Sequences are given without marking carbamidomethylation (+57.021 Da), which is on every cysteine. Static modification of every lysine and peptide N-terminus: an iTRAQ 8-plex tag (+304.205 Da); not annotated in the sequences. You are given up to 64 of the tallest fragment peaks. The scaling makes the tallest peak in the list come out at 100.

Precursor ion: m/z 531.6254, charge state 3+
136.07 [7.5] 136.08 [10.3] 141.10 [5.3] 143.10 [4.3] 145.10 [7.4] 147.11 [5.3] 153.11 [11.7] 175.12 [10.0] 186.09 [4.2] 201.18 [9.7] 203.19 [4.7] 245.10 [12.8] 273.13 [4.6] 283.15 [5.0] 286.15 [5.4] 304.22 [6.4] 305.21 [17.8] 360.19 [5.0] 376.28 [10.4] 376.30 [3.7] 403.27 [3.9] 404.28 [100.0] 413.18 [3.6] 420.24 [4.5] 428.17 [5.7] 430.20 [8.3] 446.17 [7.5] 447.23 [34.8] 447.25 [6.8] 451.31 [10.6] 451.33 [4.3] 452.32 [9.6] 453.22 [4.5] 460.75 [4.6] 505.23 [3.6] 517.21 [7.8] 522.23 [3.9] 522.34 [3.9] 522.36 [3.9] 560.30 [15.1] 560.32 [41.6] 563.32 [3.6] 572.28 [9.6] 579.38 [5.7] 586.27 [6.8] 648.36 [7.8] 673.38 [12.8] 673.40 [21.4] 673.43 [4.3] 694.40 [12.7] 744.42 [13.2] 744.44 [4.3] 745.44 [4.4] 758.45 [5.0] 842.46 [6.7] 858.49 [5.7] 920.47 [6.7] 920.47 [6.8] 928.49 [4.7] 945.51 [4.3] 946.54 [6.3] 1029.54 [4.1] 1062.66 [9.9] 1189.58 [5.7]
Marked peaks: y3 (360.19), y4 (447.23), y5 (560.32), y6 (673.40), y7 (744.44), y8 (858.49), y9 (945.51), y11 (1189.58), b1 (404.28), b3 (648.36), b6 (920.47), y2-17 (286.15), y4-17 (430.20), y9-17 (928.49), int(NA) (186.09), int(PM(+15.99)) (245.10), int(PM(+15.99)SN) (446.17), int(PM(+15.99)SNA) (517.21)
Peptide matches: {"VPM(+15.99)SNALISGQR": "very high, 99%"}
Chemical formula: C60[13C]7H117N20[15N]O21S
Theoretical neutral mass: 1591.8659 Da
Share of listed intensity explained: 47%
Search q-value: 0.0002
Source protein: Catalase (Ahy_A08g037744, A0A445BRP0)
Position in protein: 405-416
Protein's organism: Arachis hypogaea
Neutral mass: 1591.854 Da

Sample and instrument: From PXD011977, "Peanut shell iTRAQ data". Taxonomy: Arachis hypogaea. Recorded for this sample: run type: fraction series; material: shell; extract: high-pH reversed-phase peptide fraction; itraq channels: mixed treatment conditions. The peptides result from digestion with trypsin. Recorded on TripleTOF 5600.